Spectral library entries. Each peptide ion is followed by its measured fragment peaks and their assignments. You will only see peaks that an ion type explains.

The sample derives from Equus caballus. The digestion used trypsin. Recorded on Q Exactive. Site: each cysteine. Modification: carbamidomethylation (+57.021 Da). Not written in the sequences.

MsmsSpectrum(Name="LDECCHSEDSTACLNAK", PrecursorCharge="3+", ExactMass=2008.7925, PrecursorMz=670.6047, mz=[102.055,110.072,129.102,130.086,133.043,147.113,200.139,201.123,217.081,218.150,229.118,232.074,245.076,298.096,315.166,332.192,388.164,445.277,605.306,676.343,777.390,864.422,882.841,948.857,949.361,1108.493,1195.527,1332.583], int=[23,74,79,36,87,61,21,100,9,56,93,16,26,26,24,73,26,45,42,42,19,26,14,18,36,15,33,16], annotation=["imm(E)","imm(H)","y_1-H2O","y_1-NH3","imm(C(cam))","y_1","y_2-H2O","a_2","SE internal","y_2","b_2","AC internal","DE internal","CH internal","y_3-NH3","y_3","CLN internal","y_4","y_5","y_6","y_7","y_8","y_15-NH3 2+","y_16 2+","y_16 2+ iso1","y_10","y_11","y_12"])
ID confidence: 99%

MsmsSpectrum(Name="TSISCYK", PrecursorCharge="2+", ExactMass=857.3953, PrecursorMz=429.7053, mz=[129.102,130.086,133.043,136.076,147.113,161.092,171.076,189.087,310.176,411.131,470.206,557.239,670.322,757.351], int=[61,21,20,100,24,79,11,34,51,6,30,79,32,17], annotation=["y_1-H2O","y_1-NH3","imm(C(cam))","imm(Y)","y_1","a_2","b_2-H2O","b_2","y_2","SCY internal","y_3","y_4","y_5","y_6"])
ID confidence: 99%